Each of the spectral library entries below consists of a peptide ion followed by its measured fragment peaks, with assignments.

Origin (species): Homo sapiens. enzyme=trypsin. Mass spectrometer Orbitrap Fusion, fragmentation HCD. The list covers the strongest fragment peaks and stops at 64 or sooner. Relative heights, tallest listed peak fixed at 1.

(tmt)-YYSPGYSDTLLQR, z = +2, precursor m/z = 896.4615
110.071 : 0.06
136.075 : 0.08 Y immonium
138.055 : 0.08
173.451 : 0.14
173.461 : 0.65
175.119 : 0.35 y1
186.153 : 0.05
229.166 : 0.06
230.170 : 0.97 whole tag
248.180 : 0.17
286.103 : 0.05 internal-SDT-H2O
286.151 : 0.10 y2-NH3
301.207 : 0.07
303.177 : 0.07 y2
304.113 : 0.05 internal-SDT
365.238 : 0.25 a1
376.275 : 0.11
393.233 : 0.64 b1
399.234 : 0.06 y3-NH3
432.250 : 0.06
519.282 : 0.08
520.206 : 0.07 internal-PGYSD
528.302 : 0.15 a2
529.346 : 0.07 y4
556.296 : 0.53 b2
590.871 : 0.11
603.241 : 0.06
615.334 : 0.17 a3
625.318 : 0.06 b3-H2O
630.394 : 0.94 y5
632.290 : 0.09
643.329 : 0.70 b3
797.403 : 0.15 b5
832.455 : 0.09 y7
864.475 : 0.08
874.448 : 0.07
879.437 : 0.17
887.451 : 0.14 parent-H2O 2+
887.946 : 0.18 parent-NH3 2+
932.472 : 0.07 a6
960.466 : 0.17 b6
980.996 : 0.07
995.510 : 0.05 y8
1047.500 : 0.06 b7
1052.535 : 0.17 y9
1132.558 : 0.08 y10-NH3
1149.590 : 1.00 y10
1162.526 : 0.58 b8
1219.596 : 0.05 y11-NH3
1220.567 : 0.06
1236.622 : 0.53 y11
1245.560 : 0.10 b9-H2O
1263.574 : 0.22 b9
1376.655 : 0.15 b10
1399.686 : 0.55 y12
1489.741 : 0.10 b11
1562.754 : 0.25
1616.749 : 0.05
1617.782 : 0.13
1620.778 : 0.07
1633.775 : 0.19
1634.785 : 0.55
1635.784 : 0.60
1637.794 : 0.67
ID confidence: secure, 99%

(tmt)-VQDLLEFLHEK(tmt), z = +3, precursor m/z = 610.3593
102.055 : 0.17 E immonium
110.071 : 0.40 H immonium
120.081 : 0.53 F immonium
136.076 : 0.12
173.458 : 0.51
230.113 : 0.51
230.170 : 0.35 whole tag
239.095 : 0.22
248.181 : 0.12
299.062 : 0.24
306.159 : 0.08
321.692 : 0.57 y3 2+
343.255 : 0.09
346.202 : 0.19
355.070 : 1.00
373.080 : 0.09
376.275 : 0.69 y1
378.234 : 0.11 y4 2+
415.036 : 0.10
418.994 : 0.10
451.768 : 0.12 y5 2+
489.359 : 0.11
490.318 : 0.10
505.318 : 0.86 y2
506.240 : 0.12
531.309 : 0.09
571.366 : 0.11
572.324 : 0.42 b3
577.276 : 0.17
579.795 : 0.30
589.389 : 0.10
612.837 : 0.22
620.872 : 0.10
642.377 : 0.89 y3
646.362 : 0.23
663.363 : 0.11
672.414 : 0.17
676.858 : 0.17
677.360 : 0.58
678.323 : 0.25
685.408 : 0.55 b4
691.398 : 0.51
712.379 : 0.09
712.879 : 0.60
714.469 : 0.08
743.451 : 0.13
755.462 : 0.26 y4
756.449 : 0.18
759.445 : 0.46
762.412 : 0.17
791.405 : 0.10
798.492 : 0.36 b5
826.933 : 0.17
836.467 : 0.16
858.512 : 0.31
861.501 : 0.12
902.527 : 0.16 y5
927.535 : 0.93 b6
987.522 : 0.14
1028.618 : 0.18
1031.569 : 0.11 y6
1074.602 : 0.53 b7
1158.583 : 0.18
1187.686 : 0.28 b8
ID confidence: secure, 99%

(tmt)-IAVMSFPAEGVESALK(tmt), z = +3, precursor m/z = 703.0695
102.055 : 0.04 E immonium
120.081 : 0.32 F immonium
136.076 : 0.06
141.102 : 0.08 internal-PA-CO
157.097 : 0.04 internal-GV
159.092 : 0.03
169.097 : 0.17 internal-PA
173.453 : 0.11
173.463 : 0.12
175.119 : 0.05
187.071 : 0.04 internal-EG
230.170 : 0.20 whole tag
248.181 : 0.06
258.109 : 0.03 internal-AEG
270.145 : 0.04
298.139 : 0.30 internal-PAE
343.254 : 0.08 b1
355.161 : 0.29 internal-PAEG
357.215 : 0.09
376.276 : 0.73 y1
414.292 : 0.09 b2
426.234 : 0.09
430.749 : 0.09
454.229 : 0.05 internal-PAEGV
488.280 : 0.05
489.360 : 0.78 y2
499.344 : 0.04
513.360 : 0.21 b3
524.305 : 0.03
560.397 : 0.32 y3
583.273 : 0.06 internal-PAEGVE
588.323 : 0.03
597.316 : 0.04
615.352 : 0.04 y10 2+
616.833 : 0.07
644.401 : 0.25 b4
647.430 : 0.63 y4
652.365 : 0.11
666.342 : 0.08
671.392 : 0.06
713.422 : 0.32 b5-H2O
723.856 : 0.05
731.432 : 0.53 b5
758.463 : 0.11 y5-H2O
776.472 : 0.63 y5
803.873 : 0.14
832.513 : 0.04
842.497 : 0.04
850.507 : 0.14 a6
860.492 : 0.46 b6-H2O
875.543 : 0.09 y6
878.501 : 1.00 b6
903.927 : 0.05
914.552 : 0.04 y7-H2O
927.431 : 0.04
932.562 : 0.21 y7
979.509 : 0.07
1046.594 : 0.14 b8
1061.605 : 0.08 y8
1132.644 : 0.05 y9
1175.635 : 0.14 b9
1229.691 : 0.05 y10
1232.652 : 0.24 b10
1331.721 : 0.04 b11
ID confidence: secure, 99%

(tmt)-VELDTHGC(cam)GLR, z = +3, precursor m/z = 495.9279
110.071 : 0.60 H immonium
120.081 : 0.11
133.043 : 0.03 C(cam) immonium
158.092 : 0.06 y1-NH3
167.093 : 0.05 internal-HG-CO
173.459 : 0.18
175.119 : 0.20 y1
195.088 : 0.06 internal-HG
211.119 : 0.04 internal-TH-CO
222.087 : 0.04
230.170 : 0.19 whole tag
239.114 : 0.12 internal-TH
248.181 : 0.11
275.080 : 0.03 internal-GC(cam)G
301.243 : 0.04 a1
329.238 : 0.08 b1
345.224 : 0.04 y3
350.171 : 0.39 y6 2+
361.164 : 0.03
374.172 : 0.05
376.276 : 0.08
378.213 : 0.05
387.545 : 0.06
400.695 : 0.26 y7 2+
420.569 : 0.03
439.750 : 0.03
448.756 : 0.05
458.282 : 0.24 b2
462.754 : 0.04 b6 2+
474.306 : 0.04
475.582 : 0.03
489.360 : 0.04
489.929 : 0.08 parent-H2O 3+
505.255 : 0.14 y4
520.757 : 0.06
539.278 : 0.09
545.251 : 0.04 y5-NH3
562.277 : 1.00 y5
567.309 : 0.03
571.277 : 0.03 b8 2+
571.365 : 0.13 b3
580.814 : 0.08
581.591 : 0.03
581.841 : 0.04
590.308 : 0.04
599.791 : 0.06 b9 2+
614.409 : 0.03
630.348 : 0.04
656.331 : 0.03 b10 2+
661.345 : 0.06
666.378 : 0.04
685.393 : 0.05
686.392 : 0.89 b4
699.337 : 0.15 y6
716.369 : 0.03
722.412 : 0.05
724.430 : 0.28
743.409 : 0.07
759.446 : 0.09 a5
769.429 : 0.13 b5-H2O
787.440 : 0.33 b5
798.400 : 0.03
800.386 : 0.05 y7
915.412 : 0.03 y8
ID confidence: secure, 99%

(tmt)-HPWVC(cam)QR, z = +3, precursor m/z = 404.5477
110.071 : 0.23 H immonium
112.087 : 0.03 R-NH3 immonium
125.071 : 0.13
133.043 : 0.02 C(cam) immonium
141.102 : 0.04
143.107 : 0.03
158.092 : 0.04 y1-NH3
159.091 : 0.16 W immonium
169.097 : 0.03
170.060 : 0.04
170.121 : 0.18
173.149 : 0.05
173.455 : 0.06
175.119 : 0.21 y1
175.156 : 0.05
176.160 : 0.12
178.064 : 0.03
184.118 : 0.05 b1 2+
188.159 : 0.03
229.166 : 0.04
230.170 : 1.00 whole tag
247.196 : 0.21
248.180 : 0.08
256.144 : 0.24 internal-PW-CO
258.160 : 0.03
260.106 : 0.03 internal-VC(cam)
263.191 : 0.08
268.140 : 0.03
269.124 : 0.02
273.176 : 0.08
284.139 : 0.15 internal-PW
286.151 : 0.07 y2-NH3
289.096 : 0.05 internal-C(cam)Q
303.177 : 0.05 y2
311.686 : 0.22
315.259 : 0.04
325.684 : 0.05 b3 2+
339.234 : 0.33 a1
343.254 : 0.13
366.225 : 0.03
367.229 : 0.73 b1
376.275 : 0.06
384.187 : 0.02
401.214 : 0.10
423.208 : 0.03 y6 2+
428.170 : 0.02
429.153 : 0.03
446.181 : 0.11 y3-NH3
463.208 : 0.35 y3
464.279 : 0.03 b2
471.268 : 0.03
472.251 : 0.06
478.323 : 0.03
506.317 : 0.15
545.250 : 0.04 y4-NH3
562.276 : 0.70 y4
564.276 : 0.03
569.304 : 0.08
615.382 : 0.03
643.376 : 0.04
650.358 : 0.03 b3
731.327 : 0.03 y5-NH3
748.356 : 0.55 y5
845.407 : 0.07 y6
ID confidence: secure, 99%